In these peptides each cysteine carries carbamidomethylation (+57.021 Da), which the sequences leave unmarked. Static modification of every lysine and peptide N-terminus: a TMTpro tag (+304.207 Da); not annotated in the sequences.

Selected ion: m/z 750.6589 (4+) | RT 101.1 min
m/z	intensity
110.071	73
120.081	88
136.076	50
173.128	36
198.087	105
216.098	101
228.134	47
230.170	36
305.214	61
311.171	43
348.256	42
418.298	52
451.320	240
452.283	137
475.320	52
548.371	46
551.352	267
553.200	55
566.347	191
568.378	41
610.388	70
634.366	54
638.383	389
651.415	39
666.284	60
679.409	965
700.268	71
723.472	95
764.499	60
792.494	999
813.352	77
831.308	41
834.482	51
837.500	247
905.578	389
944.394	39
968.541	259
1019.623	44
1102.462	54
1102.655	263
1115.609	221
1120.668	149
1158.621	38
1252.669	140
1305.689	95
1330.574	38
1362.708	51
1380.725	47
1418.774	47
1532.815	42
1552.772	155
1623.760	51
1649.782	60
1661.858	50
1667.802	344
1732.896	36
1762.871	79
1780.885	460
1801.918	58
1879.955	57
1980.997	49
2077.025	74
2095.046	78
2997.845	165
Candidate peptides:
1. FVQLINTVLN(deam)GDQHFMSALDK: firm
PTMs: deamidation on N10
Theoretical neutral mass: 2998.6083 Da
Error: -0.6 ppm
Cleavages seen: 17 of 20
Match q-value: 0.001
Fragment matches:
imm H: 110.071
imm F: 120.081
int(NT-H2O): 198.087
int(NT): 216.098
int(VQ): 228.134
tag ion: 305.214
y1: 451.320
b1: 452.283
b2: 551.352
y2: 566.347
a3: 651.415
b3: 679.409
a4: 764.499
b4: 792.494
y5: 837.500
b5: 905.578
y6: 968.541
b6: 1019.623
b7-H2O: 1102.655
y7: 1115.609
b7: 1120.668
y8: 1252.669
y9-H2O: 1362.708
y9: 1380.725
y11: 1552.772
y12-H2O: 1649.782
y12: 1667.802
y13-H2O: 1762.871
y13: 1780.885
y14: 1879.955
y15: 1980.997
y16-H2O: 2077.025
y16: 2095.046

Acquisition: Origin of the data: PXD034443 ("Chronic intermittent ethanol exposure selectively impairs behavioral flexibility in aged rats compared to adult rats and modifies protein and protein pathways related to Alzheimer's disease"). organism=Rattus norvegicus. Sample details: material: hippocampus; time: aged (70 weeks old at start); tmt mix: ethanol gavage and water gavage rats; fraction: 5. The digestion used trypsin. The measurements were made on Q Exactive HF.